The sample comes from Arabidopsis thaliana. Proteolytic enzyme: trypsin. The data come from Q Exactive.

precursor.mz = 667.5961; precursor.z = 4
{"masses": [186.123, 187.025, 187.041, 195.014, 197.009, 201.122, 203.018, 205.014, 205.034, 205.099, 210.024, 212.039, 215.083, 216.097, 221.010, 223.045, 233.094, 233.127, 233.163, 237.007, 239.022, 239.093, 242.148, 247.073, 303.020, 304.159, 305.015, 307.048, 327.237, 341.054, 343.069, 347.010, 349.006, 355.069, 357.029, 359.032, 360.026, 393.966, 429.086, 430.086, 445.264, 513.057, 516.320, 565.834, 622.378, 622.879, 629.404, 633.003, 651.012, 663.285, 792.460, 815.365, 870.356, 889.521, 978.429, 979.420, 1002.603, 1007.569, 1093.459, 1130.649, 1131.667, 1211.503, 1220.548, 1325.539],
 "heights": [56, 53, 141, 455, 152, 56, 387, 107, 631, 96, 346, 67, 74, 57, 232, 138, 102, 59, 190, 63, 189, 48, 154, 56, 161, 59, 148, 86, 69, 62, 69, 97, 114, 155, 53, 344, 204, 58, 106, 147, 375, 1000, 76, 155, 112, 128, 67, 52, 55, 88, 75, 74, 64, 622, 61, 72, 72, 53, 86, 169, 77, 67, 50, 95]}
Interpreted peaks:
516.320 → y4
629.404 → y5
792.460 → y6
889.521 → y7
445.264 → y7²⁺
1002.603 → y8
1130.649 → y10
565.834 → y10²⁺
622.378 → y11²⁺
233.094 → b2
1211.503 → b10
1325.539 → b11
663.285 → b11²⁺
215.083 → b2-H2O
205.099 → a2
242.148 → IGA internal
622.879 → y11²⁺ isotope
Match: MTEVNRSDYDNVIGALPYLKVNR
Reliability: 0.90
Runners-up: nothing close
Modifications: none | Formula: C116H187N33O37S | Matched intensity: 26% | From protein: Large ribosomal subunit protein bL35c (RPL35, Q8VZ55) | Residues: 120-142 | Organism: Arabidopsis thaliana | Neutral mass: 2666.355 Da | Order not fixed by the main ion series: M1-T2, E3-D10, G14-A15, K20-R23